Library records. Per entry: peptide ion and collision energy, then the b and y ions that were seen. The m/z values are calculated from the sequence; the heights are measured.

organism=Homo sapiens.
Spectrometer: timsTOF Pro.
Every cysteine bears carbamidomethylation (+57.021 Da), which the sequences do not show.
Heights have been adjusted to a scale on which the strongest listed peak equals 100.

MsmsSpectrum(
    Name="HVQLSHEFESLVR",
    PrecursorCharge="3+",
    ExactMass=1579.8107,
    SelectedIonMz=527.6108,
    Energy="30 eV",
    mz_array=[750.414, 508.762, 722.383, 565.309, 603.346, 1016.516, 672.849, 552.278, 879.457, 416.209, 365.193, 237.135, 474.303, 387.271, 1103.548, 1216.632, 478.277, 1307.638, 554.265, 1344.691],
    intensity_array=[100, 99, 72, 57, 52, 52, 52, 47, 44, 43, 43, 40, 34, 31, 29, 27, 24, 18, 16, 9],
    annotation=["y6", "y8^2+", "y12^2+", "b5", "y5", "y8", "y11^2+", "y9^2+", "y7", "b7^2+", "b3", "b2", "y4", "y3", "y9", "y10", "b4", "b11", "b9^2+", "y11"]
)

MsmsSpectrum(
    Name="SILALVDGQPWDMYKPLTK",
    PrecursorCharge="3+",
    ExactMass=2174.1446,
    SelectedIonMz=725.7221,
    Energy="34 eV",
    mz_array=[789.885, 385.245, 931.479, 314.207, 988.021, 458.297, 749.456, 895.961, 995.523, 880.496, 839.419, 1181.602, 1278.655],
    intensity_array=[100, 76, 69, 61, 57, 54, 50, 50, 49, 42, 36, 34, 22],
    annotation=["y13^2+", "b4", "y16^2+", "b3", "y17^2+", "y4", "y6", "y15^2+", "y8", "y7", "y14^2+", "y9", "y10"]
)

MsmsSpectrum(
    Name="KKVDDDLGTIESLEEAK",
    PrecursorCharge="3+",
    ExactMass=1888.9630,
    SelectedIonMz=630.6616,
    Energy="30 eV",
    mz_array=[407.719, 676.351, 805.394, 972.500, 486.753, 257.197, 651.333, 543.295, 607.817, 872.436, 347.193, 1076.547, 652.833, 510.266, 1019.526, 918.478, 814.430, 586.320, 589.319, 1214.626, 476.235, 701.346, 1085.584, 871.452],
    intensity_array=[100, 92, 84, 78, 74, 74, 70, 67, 60, 55, 54, 51, 49, 48, 48, 39, 39, 38, 38, 38, 33, 29, 24, 5],
    annotation=["b7^2+", "y6", "y7", "b9", "b9^2+", "b2", "b12^2+", "b10^2+", "b11^2+", "b16^2+", "y3", "y10", "y12^2+", "y9^2+", "y9", "y8", "b7", "b5", "y5", "b11", "y4", "b6", "b10", "b8"]
)

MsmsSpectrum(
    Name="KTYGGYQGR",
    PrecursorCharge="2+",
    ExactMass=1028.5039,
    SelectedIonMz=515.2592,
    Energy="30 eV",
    mz_array=[637.305, 855.400, 580.284, 800.369, 901.416],
    intensity_array=[100, 88, 71, 54, 54],
    annotation=["y6", "b8", "y5", "y7", "y8"]
)

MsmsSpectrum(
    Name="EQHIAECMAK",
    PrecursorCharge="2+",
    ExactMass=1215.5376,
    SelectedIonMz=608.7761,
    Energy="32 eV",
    mz_array=[509.221, 868.362, 709.301, 959.444, 395.167, 822.385, 1070.439, 579.289, 708.331],
    intensity_array=[100, 87, 82, 63, 59, 45, 41, 33, 17],
    annotation=["y4", "b7", "y6", "y8", "b3", "y7", "b9", "b5", "b6"]
)

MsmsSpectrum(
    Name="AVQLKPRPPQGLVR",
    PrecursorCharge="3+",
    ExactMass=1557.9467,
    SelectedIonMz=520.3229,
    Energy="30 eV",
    mz_array=[694.928, 510.309, 383.732, 744.462, 630.899, 574.357, 766.457, 299.171, 669.404, 643.391, 572.352, 987.610, 444.293],
    intensity_array=[100, 62, 56, 43, 37, 35, 35, 34, 29, 27, 25, 23, 3],
    annotation=["y12^2+", "y9^2+", "y7^2+", "y13^2+", "y11^2+", "y10^2+", "y7", "b3", "y6", "b12^2+", "y5", "b9", "y4"]
)

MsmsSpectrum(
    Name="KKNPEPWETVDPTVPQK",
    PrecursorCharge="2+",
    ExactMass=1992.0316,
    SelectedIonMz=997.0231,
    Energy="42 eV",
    mz_array=[372.224, 1324.653, 1209.626, 275.171, 669.393, 1621.822, 1622.806, 597.336],
    intensity_array=[100, 86, 70, 52, 51, 45, 45, 23],
    annotation=["y3", "b11", "b10", "y2", "y6", "b14", "y14", "b5"]
)

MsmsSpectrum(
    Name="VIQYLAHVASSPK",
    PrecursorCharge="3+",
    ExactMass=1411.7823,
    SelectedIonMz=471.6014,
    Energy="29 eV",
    mz_array=[796.431, 995.567, 725.394, 1072.579, 244.166, 398.719, 331.198, 455.261, 418.230, 489.267, 588.335, 825.462, 909.515, 657.364, 536.793, 600.822],
    intensity_array=[100, 67, 61, 58, 53, 53, 51, 49, 46, 46, 35, 34, 31, 21, 16, 11],
    annotation=["y8", "b9", "y7", "y10", "y2", "y8^2+", "y3", "y9^2+", "y4", "y5", "y6", "b7", "y9", "y12^2+", "y10^2+", "y11^2+"]
)